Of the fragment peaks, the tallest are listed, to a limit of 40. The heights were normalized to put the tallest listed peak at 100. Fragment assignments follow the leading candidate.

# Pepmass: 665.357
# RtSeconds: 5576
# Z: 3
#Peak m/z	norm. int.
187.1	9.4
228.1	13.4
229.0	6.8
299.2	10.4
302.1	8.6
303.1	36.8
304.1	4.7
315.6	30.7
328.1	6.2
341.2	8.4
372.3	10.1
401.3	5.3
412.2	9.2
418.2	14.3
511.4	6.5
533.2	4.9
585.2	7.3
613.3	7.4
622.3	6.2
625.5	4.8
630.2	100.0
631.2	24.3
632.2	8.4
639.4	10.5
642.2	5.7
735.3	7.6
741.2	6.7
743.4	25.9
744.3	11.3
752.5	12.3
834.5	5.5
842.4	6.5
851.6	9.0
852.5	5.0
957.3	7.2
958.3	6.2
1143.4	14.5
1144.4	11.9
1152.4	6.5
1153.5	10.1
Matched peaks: y2 303.1; y3 418.2; y4 533.2; y5 630.2; y5²⁺ 315.6; y6 743.4; y6²⁺ 372.3; y7 842.4; y8 957.3; y10 1143.4; b2 228.1; b3 299.2; b4 412.2; b5 511.4; b6 639.4; b7 752.5; b8 851.6; y3-NH3 401.3; b7-NH3 735.3; b8-NH3 834.5; y5 13C 631.2; y6 13C 744.3; b8 13C 852.5; y10 13C 1144.4
Proposed sequence: LNAIVQLVGEDVLPDDQR
P(correct): 99%
Mods: none | Chemical formula: C86H144N24O30 | Monoisotopic mass: 1993.0480 Da | Explained intensity: 78% | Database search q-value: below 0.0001 | Source protein: V-type ATP synthase alpha chain (atpA, D6GT63) | Species: Filifactor alocis | Precursor neutral mass: 1993.049 Da | Order taken from the database: L1-N2, G9-E10, Q17-R18

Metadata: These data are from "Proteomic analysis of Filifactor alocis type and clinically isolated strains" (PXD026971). Sampled organism(s): Filifactor alocis. Plate-grown cells (FAA, anaerobic, 3 days) suspended in PBS, digested with PreOmics iST kit; nano-LC C18 (EASY-Spray) 110 min gradient, Orbitrap Fusion DDA, HCD ion trap MS/MS; pooled reference sample for Progenesis label-free quantification. The sample: material: cells; medium: fastidious anaerobe agar; time: 3 days; extract: tryptic digest (PreOmics iST). The peptides come from proteins digested with trypsin. Instrument used: Orbitrap Fusion. Fragmentation used: HCD. Fragments were measured at unit resolution, so match them within 0.5 m/z.